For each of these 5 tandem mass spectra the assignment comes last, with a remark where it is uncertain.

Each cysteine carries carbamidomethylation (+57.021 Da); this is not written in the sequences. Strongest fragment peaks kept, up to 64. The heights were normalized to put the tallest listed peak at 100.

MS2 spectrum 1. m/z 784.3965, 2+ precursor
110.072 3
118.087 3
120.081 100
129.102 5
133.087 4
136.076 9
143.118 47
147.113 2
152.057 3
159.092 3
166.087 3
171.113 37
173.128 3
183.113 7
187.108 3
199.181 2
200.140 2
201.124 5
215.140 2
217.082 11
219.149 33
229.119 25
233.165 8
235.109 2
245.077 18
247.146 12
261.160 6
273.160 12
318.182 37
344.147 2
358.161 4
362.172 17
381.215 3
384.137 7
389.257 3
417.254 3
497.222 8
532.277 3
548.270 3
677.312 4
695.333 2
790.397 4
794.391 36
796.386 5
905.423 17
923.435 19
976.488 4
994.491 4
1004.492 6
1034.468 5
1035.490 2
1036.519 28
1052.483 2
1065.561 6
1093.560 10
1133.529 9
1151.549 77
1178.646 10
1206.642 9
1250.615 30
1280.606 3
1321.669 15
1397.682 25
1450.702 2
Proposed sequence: unassigned

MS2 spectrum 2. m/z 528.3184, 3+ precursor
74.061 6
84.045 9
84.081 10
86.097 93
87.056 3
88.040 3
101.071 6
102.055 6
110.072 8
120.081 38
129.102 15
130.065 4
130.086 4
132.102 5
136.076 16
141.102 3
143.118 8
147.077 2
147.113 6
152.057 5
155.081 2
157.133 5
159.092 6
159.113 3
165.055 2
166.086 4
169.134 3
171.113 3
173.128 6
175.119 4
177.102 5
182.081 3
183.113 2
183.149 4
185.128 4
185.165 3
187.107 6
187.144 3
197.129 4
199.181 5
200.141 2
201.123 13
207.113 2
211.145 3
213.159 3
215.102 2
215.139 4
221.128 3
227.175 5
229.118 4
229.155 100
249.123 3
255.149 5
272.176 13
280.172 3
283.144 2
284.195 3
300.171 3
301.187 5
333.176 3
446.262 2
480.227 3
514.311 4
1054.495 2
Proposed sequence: unknown

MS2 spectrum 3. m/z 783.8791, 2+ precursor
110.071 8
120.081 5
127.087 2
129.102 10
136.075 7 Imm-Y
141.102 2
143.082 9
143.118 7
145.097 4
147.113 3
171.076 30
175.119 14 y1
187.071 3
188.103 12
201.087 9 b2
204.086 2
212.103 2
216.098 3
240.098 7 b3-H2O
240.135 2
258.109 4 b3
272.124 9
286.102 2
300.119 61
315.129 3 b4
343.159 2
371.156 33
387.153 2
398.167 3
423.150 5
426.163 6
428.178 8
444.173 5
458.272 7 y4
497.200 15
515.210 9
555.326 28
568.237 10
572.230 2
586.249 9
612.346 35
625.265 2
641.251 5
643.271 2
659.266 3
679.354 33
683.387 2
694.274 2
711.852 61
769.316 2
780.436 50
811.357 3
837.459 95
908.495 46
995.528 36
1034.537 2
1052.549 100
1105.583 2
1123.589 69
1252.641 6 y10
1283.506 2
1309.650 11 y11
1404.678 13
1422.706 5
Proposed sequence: EAGGRYLCMASVPR
Est. probability: 30%
Alternatives: anything else (70%)

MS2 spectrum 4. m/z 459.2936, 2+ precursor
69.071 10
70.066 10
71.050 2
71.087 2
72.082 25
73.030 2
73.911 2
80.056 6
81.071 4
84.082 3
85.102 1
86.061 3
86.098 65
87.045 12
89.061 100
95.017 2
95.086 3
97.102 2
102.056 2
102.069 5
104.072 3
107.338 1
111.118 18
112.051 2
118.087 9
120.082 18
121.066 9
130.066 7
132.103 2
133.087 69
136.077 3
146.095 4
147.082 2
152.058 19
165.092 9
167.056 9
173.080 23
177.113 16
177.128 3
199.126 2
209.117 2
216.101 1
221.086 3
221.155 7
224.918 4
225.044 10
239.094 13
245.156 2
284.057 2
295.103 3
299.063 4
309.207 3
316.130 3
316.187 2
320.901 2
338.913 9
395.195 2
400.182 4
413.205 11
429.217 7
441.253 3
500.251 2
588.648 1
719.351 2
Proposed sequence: unidentified

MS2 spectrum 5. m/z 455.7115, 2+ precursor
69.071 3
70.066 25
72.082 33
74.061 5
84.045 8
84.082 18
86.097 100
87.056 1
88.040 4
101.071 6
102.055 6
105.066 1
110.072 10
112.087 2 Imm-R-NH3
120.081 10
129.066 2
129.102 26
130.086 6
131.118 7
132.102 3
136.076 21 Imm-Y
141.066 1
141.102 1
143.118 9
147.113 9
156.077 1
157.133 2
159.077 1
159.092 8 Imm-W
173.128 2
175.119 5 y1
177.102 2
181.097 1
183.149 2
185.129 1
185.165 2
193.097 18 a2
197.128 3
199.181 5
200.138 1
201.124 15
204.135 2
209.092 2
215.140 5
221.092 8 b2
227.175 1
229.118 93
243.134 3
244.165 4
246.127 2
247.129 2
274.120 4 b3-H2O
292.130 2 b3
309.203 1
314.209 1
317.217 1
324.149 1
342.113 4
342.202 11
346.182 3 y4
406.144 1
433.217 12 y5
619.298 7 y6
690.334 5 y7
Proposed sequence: GYAWSGGGR
Est. probability: 80%
Alternatives: anything else (20%)

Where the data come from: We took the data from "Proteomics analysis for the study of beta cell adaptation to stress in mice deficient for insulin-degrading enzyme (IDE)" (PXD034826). Biological source: Mus musculus. Proteins were digested with trypsin. Acquisition was done on timsTOF. Charge deconvolution was applied to those fragments whose charge was readable.